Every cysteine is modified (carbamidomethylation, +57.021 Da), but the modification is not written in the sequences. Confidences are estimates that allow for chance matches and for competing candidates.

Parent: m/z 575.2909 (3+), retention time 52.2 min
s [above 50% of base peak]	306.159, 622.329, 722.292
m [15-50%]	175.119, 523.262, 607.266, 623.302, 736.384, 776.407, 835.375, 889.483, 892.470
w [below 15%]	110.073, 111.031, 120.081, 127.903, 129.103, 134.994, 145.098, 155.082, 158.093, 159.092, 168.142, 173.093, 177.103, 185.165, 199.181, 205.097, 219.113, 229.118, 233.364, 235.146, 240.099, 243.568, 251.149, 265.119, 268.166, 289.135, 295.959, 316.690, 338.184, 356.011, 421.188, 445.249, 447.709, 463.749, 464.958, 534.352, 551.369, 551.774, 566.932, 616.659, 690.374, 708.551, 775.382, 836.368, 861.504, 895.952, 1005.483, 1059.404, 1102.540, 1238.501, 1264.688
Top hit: SLHGQVPGLLDWDMR (99%)
Molecular formula: C76H118N22O22S; Monoisotopic mass: 1722.8512 Da; Bonds covered: 11 of 14; From protein: Forkhead box protein R2 (FOXR2, Q6PJQ5); Protein positions: 13-27; Organism: Homo sapiens; Neutral mass: 1722.851 Da; Residues the ladder does not order: S1-H3, G4-Q5
Peak labels: 175.119 (y1), 306.159 (y2), 421.188 (y3), 607.266 (y4), 722.292 (y5), 835.375 (y6), 1005.483 (y8), 1102.540 (y9), 551.774 (y9++), 338.184 (b3), 523.262 (b5), 622.329 (b6), 776.407 (b8), 889.483 (b9), 445.249 (b9++), 775.382 (b14++), 158.093 (y1-NH3), 289.135 (y2-NH3), 155.082 (int(PG)), 229.118 (int(LD)), 251.149 (int(LH)), 268.166 (int(PGL)), 110.073 (immonium H), 159.092 (immonium W)

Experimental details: Taxon: Homo sapiens. Dissociation method: HCD.